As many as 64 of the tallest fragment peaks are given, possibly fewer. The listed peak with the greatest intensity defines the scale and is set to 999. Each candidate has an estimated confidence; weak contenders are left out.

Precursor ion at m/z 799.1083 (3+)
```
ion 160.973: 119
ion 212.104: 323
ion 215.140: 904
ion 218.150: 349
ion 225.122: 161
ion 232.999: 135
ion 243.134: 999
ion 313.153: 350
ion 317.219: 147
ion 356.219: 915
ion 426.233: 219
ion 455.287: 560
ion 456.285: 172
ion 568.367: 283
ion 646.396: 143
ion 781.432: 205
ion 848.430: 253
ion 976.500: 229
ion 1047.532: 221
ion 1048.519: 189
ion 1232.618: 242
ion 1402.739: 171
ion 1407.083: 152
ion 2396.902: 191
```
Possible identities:
#1 [+42.0106]-SLLVIPNTLAVNAAQDSTDLVAK, very likely, 90%
Elemental formula: C105H179N27O36
Monoisotopic mass: 2394.3006 Da
Precursor error: +1.0 ppm
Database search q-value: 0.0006
Organism: Mus musculus
Stretches of unproven order: S1-L2, P6-V11, N12-A13, D16-L20, A22-K23
Explained peaks: 218.150 y2+; 317.219 y3+; 848.430 y8+; 976.500 y9+; 1047.532 y10+; 1232.618 y12+; 243.134 b2+; 356.219 b3+; 455.287 b4+; 568.367 b5+; 225.122 b2-H2O+; 215.140 a2+; 212.104 PN internal; 313.153 PNT internal; 426.233 IPNT internal

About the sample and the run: This sample is of Mus musculus origin. Sample details: strain: Flp-In T-REx 293; material: cells; genotype: TBLR1 knockout; treatment: bait: wild-type TBLR1-mCherry. The proteins had been digested by trypsin. Peptide fragmentation: HCD.